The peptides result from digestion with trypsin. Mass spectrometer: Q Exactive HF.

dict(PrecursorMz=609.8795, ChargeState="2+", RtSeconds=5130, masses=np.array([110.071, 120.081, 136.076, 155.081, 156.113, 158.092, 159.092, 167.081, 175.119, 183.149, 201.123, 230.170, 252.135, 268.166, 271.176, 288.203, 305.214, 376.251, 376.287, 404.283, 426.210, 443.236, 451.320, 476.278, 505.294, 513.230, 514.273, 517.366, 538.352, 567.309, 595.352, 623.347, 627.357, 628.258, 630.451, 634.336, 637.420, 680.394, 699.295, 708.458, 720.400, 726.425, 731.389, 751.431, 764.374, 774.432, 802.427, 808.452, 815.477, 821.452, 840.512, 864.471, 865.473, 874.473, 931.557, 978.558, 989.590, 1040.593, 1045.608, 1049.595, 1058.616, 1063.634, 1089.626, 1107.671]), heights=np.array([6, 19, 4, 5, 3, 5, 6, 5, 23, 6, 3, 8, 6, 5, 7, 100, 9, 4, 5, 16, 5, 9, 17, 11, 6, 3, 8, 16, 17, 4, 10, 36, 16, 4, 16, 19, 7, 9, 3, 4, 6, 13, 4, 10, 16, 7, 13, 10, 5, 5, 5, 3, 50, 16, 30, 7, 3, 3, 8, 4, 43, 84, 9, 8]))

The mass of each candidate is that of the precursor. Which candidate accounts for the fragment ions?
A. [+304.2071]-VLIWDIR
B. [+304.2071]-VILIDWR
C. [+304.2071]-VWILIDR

(A)
Ion types: b and y; matched: 7 for A, 5 for B and 3 for C.

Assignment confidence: high
Interpreted peaks: y_1-NH3 158.09 | imm. W 159.09 | y_1 175.12 | y_2-NH3 271.18 | y_2 288.20 | whole tag 305.21 | a_1 376.29 | b_1 404.28 | b_2 517.37 | b_3 630.45 | y_6 815.48 | b_5 931.56
Further peaks fit a co-eluting peptide: [+304.2071]-DFLAGGIAAAVSK[+304.2071] (3+, m/z 610.03): y_1 451.32 | y_2 538.35 | b_2 567.31 | y_3 637.42 | b_3 680.39 | y_4 708.46 | b_4 751.43 | b_5 808.45 | b_6 865.47 | b_7 978.56 | b_8 1049.60